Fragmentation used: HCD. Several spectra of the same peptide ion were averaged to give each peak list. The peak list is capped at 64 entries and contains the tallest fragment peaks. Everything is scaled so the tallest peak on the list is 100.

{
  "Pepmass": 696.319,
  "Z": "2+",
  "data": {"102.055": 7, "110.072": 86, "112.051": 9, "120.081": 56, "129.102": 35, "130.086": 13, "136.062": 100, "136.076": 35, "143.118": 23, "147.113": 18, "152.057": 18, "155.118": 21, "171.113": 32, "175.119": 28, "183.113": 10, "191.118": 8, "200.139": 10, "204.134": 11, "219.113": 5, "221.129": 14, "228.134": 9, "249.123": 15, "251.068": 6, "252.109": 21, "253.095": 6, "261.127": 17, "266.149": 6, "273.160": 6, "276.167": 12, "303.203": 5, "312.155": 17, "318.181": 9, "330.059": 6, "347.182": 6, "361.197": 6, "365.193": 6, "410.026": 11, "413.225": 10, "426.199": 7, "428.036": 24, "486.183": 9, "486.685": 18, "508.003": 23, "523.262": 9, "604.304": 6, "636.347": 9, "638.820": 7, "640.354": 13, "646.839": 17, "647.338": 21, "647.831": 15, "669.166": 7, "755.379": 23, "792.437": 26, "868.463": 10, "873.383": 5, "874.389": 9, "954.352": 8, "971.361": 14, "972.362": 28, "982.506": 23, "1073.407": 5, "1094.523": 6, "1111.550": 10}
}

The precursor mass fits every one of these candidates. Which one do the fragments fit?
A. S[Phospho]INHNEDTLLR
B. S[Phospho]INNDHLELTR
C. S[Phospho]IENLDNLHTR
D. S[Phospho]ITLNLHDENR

C = S[Phospho]IENLDNLHTR. Looking at matched b and y ions, we get 2 for A, 3 for B, 8 for C and 2 for D.

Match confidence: very strong, 99%
Ions assigned:
102.055,imm. E
110.072,imm. H
175.119,y1
183.113,b2-H3PO4
253.095,a2
276.167,y2
312.155,b3-H3PO4
365.193,internal-NLH
413.225,y3
426.199,b4-H3PO4
604.304,y10-NH3++
640.354,y5
755.379,y6
868.463,y7
982.506,y8
1094.523,y9-NH3
1111.550,y9